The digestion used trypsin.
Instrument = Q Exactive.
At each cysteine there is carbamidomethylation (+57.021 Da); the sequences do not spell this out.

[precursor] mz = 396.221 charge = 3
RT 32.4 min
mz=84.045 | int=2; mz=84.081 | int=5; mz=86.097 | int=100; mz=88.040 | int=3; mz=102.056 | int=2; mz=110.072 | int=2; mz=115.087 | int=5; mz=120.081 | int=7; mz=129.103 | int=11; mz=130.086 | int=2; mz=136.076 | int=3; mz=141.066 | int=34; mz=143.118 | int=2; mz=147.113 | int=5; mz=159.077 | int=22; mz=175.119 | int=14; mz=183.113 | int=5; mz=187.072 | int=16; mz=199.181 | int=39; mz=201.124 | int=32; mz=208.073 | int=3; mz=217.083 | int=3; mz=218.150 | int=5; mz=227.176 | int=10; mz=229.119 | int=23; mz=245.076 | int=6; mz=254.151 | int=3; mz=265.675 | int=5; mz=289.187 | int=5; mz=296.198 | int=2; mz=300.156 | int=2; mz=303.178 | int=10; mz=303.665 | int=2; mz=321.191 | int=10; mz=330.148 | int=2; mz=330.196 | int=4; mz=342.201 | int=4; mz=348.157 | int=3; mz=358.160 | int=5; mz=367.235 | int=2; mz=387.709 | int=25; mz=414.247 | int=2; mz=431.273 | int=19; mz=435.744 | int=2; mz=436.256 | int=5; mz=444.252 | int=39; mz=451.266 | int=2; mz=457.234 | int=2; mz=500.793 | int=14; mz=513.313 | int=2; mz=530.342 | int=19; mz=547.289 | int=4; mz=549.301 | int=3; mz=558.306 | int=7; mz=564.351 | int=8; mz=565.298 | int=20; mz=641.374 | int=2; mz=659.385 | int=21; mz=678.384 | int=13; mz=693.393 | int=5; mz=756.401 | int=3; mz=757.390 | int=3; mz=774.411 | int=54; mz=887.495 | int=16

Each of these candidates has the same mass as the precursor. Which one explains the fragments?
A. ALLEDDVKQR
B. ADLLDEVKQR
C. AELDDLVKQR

Answer: B
The counts of b and y ions that match are 6 for A, 15 for B and 6 for C.

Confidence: near certain
Labelled peaks: 84.045 -> E-H2O immonium, 84.081 -> K-NH3 immonium, 86.097 -> L/I immonium, 88.040 -> D immonium, 102.056 -> E immonium, 159.077 -> a2, 175.119 -> y1, 187.072 -> b2, 199.181 -> internal-LL-CO, 201.124 -> internal-DL-CO, 217.083 -> internal-DE-CO, 227.176 -> internal-LL, 229.119 -> internal-DL, 245.076 -> internal-DE, 265.675 -> y4++, 300.156 -> b3, 303.178 -> y2, 321.191 -> y5-H2O++, 330.196 -> y5++, 342.201 -> internal-DLL, 358.160 -> internal-LDE, 387.709 -> y6++, 414.247 -> y3-NH3, 431.273 -> y3, 444.252 -> y7++, 500.793 -> y8++, 513.313 -> y4-NH3, 530.342 -> y4, 549.301 -> y9-H2O++, 558.306 -> y9++, 641.374 -> y5-H2O, 659.385 -> y5, 756.401 -> y6-H2O, 757.390 -> y6-NH3, 774.411 -> y6, 887.495 -> y7